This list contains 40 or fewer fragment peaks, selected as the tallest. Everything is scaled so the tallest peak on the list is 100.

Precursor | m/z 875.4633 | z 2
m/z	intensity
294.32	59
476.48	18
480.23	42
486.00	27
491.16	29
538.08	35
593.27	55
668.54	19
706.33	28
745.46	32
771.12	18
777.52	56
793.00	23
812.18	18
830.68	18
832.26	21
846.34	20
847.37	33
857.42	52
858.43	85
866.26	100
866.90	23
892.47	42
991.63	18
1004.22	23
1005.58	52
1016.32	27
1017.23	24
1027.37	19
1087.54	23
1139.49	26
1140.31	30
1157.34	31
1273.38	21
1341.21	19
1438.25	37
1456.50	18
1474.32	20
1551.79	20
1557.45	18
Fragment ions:
ion	m/z
y2	294.32
y4	480.23
y5	593.27
y6	706.33
y7	777.52
y8	892.47
y9	1005.58
b4	486.00
b6	745.46
b7	858.43
b10	1157.34
b13	1456.50
y10-NH3	1087.54
b9-NH3	1027.37
b10-H2O	1139.49
b14-H2O	1551.79
p-H2O++	866.26
Candidates, best first: {"QEEVC(cam)VIDALLADIR(+6)": "99%"}
Modified residues: carbamidomethylation on C5 and a heavy SILAC label on R15; Chemical formula: C68[13C]6H126N20O26S; Calculated monoisotopic mass: 1748.9074 Da; Error: +2.6 ppm; Bonds covered: 8 of 14; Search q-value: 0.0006; Species: Mus musculus; Residues the ladder does not order: Q1-V4, C5-V6, A12-D13, I14-R15

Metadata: The biological material was derived from Mus musculus. The sample: strain: TtT/GF; material: cultured cells; silac mix: vehicle (light) and SB431542 TGFβ receptor I inhibitor (heavy); fraction: fraction 1. Protease used: trypsin. Instrument for these spectra: LTQ Orbitrap. Low-resolution MS/MS; allow 0.5 m/z on fragment masses.